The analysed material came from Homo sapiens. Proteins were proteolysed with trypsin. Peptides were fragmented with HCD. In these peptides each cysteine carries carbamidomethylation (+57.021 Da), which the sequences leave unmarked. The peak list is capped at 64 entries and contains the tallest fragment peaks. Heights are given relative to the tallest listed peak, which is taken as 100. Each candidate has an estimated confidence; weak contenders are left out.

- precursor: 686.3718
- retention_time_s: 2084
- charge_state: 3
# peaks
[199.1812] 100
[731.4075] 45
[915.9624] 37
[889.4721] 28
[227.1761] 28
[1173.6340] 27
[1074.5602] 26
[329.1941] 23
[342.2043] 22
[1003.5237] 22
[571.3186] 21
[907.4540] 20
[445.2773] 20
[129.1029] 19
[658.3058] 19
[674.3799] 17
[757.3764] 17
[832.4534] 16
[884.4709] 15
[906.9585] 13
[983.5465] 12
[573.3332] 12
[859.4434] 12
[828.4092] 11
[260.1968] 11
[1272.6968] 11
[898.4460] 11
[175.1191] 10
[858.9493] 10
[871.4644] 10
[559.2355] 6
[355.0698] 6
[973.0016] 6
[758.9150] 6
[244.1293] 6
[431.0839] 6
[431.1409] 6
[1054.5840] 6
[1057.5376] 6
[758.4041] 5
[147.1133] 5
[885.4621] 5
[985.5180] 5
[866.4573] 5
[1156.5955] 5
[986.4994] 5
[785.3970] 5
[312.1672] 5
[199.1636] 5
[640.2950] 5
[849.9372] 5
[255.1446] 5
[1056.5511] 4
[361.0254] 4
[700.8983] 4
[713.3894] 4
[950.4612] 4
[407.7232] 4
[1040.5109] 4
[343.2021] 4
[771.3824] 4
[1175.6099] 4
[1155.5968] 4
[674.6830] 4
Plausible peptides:
* LLDAEN[Deamidated]KVVANGTGTQGQLK | 0.99
PTMs: deamidation on N6
Molecular formula: C87H149N25O32
Error: +6.6 ppm
Bonds covered: 16 of 19
Protein match: Beta-glucuronidase (GUSB, P08236)
Species: Homo sapiens
Order not fixed by the main ion series: A4-E5, G17-Q18
Assigned peaks: 147.1133 is y1 | 260.1968 is y2 | 445.2773 is y4 | 573.3332 is y5 | 674.3799 is y6 | 731.4075 is y7 | 832.4534 is y8 | 889.4721 is y9 | 1003.5237 is y10 | 1074.5602 is y11 | 1173.6340 is y12 | 1272.6968 is y13 | 700.8983 is y14^2+ | 758.4041 is y15^2+ | 915.9624 is y18^2+ | 227.1761 is b2 | 342.2043 is b3 | 785.3970 is b7 | 884.4709 is b8 | 983.5465 is b9 | 1054.5840 is b10 | 129.1029 is y1-H2O | 713.3894 is y7-H2O | 407.7232 is y8-H2O^2+ | 871.4644 is y9-H2O | 985.5180 is y10-H2O | 986.4994 is y10-NH3 | 1056.5511 is y11-H2O | 1057.5376 is y11-NH3 | 1155.5968 is y12-H2O | 1156.5955 is y12-NH3 | 849.9372 is y17-NH3^2+ | 906.9585 is y18-H2O^2+ | 907.4540 is y18-NH3^2+ | 640.2950 is b6-NH3 | 866.4573 is b8-H2O | 199.1812 is a2 | 244.1293 is internal N[Deamidated]K | 431.1409 is internal DAEN[Deamidated]